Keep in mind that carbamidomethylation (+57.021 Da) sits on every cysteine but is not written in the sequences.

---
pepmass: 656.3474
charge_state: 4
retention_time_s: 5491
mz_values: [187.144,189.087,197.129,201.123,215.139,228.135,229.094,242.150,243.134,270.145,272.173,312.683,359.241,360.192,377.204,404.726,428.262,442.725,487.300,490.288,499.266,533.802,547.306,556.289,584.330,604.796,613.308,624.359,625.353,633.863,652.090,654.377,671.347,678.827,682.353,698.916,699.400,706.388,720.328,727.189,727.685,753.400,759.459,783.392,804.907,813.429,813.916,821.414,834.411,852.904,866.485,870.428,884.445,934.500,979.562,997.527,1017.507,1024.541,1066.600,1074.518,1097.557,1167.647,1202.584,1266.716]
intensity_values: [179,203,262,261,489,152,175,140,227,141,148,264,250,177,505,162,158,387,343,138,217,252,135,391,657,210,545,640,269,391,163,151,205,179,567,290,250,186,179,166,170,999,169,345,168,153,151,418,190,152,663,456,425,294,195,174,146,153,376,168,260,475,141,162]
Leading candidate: STSHRLAMLNNMVTSLLEHQAIR
Probability correct: 0.99
Other contenders: none close
Modified residues: none
Theoretical neutral mass: 2621.3530 Da
Share of listed intensity explained: 61%
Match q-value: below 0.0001
Residues whose order the peaks leave open: S1-T2, S3-A7, L17-E18, A21-R23
Fragment assignments: 753.400 (b7); 866.485 (y7); 584.330 (y10(2+)); 624.359 (y5); 613.308 (b11(2+)); 377.204 (b7(2+)); 1167.647 (y10); 870.428 (b16-NH3(2+)); 884.445 (b8); 633.863 (y11(2+)); 556.289 (b10(2+)); 442.725 (b8(2+)); 1066.600 (y9); 487.300 (y4); 625.353 (y11-NH3(2+)); 312.683 (y5(2+)); 201.123 (int. VT); 533.802 (y9(2+)); 359.241 (y3); 499.266 (b9(2+)); 604.796 (b11-NH3(2+)); 189.087 (b2); 979.562 (y8); 678.827 (b12(2+)); 229.094 (int. NN); 997.527 (b9); 804.907 (y14-NH3(2+)); 652.090 (precursor-NH3(4+)); 1266.716 (y11); 813.429 (y14(2+)); 228.135 (int. LN); 490.288 (y8(2+))
Probably mixed in: ELAGLAVIGAGFSTGSTVYR (3+, m/z 657.02): 243.134 (b2); 682.353 (y6); 1017.507 (y9); 1074.518 (y10); 1202.584 (y12)

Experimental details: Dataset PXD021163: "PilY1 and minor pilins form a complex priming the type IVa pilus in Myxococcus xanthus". This one is from Myxococcus xanthus DK 1622. Experimental condition: strain: DK1622 derivative. The peptides result from digestion with trypsin. Spectra were acquired on Q Exactive.